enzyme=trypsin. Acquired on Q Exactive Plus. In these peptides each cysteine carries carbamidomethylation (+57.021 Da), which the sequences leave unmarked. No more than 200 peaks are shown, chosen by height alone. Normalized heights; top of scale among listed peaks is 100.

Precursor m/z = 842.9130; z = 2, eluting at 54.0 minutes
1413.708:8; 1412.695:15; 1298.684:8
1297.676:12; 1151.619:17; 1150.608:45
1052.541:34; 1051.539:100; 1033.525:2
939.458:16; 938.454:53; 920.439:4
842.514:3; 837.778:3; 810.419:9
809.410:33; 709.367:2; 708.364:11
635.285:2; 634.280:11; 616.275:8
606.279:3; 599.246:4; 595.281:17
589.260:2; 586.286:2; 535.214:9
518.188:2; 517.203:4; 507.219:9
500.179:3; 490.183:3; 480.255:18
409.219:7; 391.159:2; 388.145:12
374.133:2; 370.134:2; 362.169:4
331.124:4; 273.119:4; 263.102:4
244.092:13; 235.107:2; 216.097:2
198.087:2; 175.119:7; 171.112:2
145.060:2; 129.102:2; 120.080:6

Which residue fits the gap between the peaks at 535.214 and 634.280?
They sit 99.066 apart, and that matches valine (V) (residue mass 99.068).

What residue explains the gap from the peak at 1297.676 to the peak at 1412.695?
The interval measures 115.019 and matches aspartate (D), residue mass 115.027.

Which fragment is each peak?
175.12 (y1 +R), 409.22 (y3 +SF), 480.26 (y4 +A), 595.28 (y5 +D), 708.36 (y6 +L), 809.41 (y7 +T), 938.45 (y8 +E), 1051.54 (y9 +L), 1150.61 (y10 +V), 1297.68 (y11 +F), 1412.70 (y12 +D), 145.06 (b2 +GS), 273.12 (b3 +Q), 388.15 (b4 +D), 535.21 (b5 +F), 634.28 (b6 +V), 920.44 (y8-H2O), 1033.53 (y9-H2O), 370.13 (b4-H2O), 517.20 (b5-H2O), 518.19 (b5-NH3), 616.28 (b6-H2O), 507.22 (a5), 198.09 (internal SQ-H2O), 216.10 (internal SQ), 235.11 (internal SF), 244.09 (internal QD), 263.10 (internal DF), 331.12 (internal SQD), 362.17 (internal DFV), 391.16 (internal QDF), 120.08 (immonium F), 635.29 (b6 iso1), 709.37 (y6 iso1), 810.42 (y7 iso1), 939.46 (y8 iso1), 1052.54 (y9 iso1), 1151.62 (y10 iso1), 1298.68 (y11 iso1), 1413.71 (y12 iso1)

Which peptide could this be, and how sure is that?
GSQDFVLETLDASFR, probability 0.99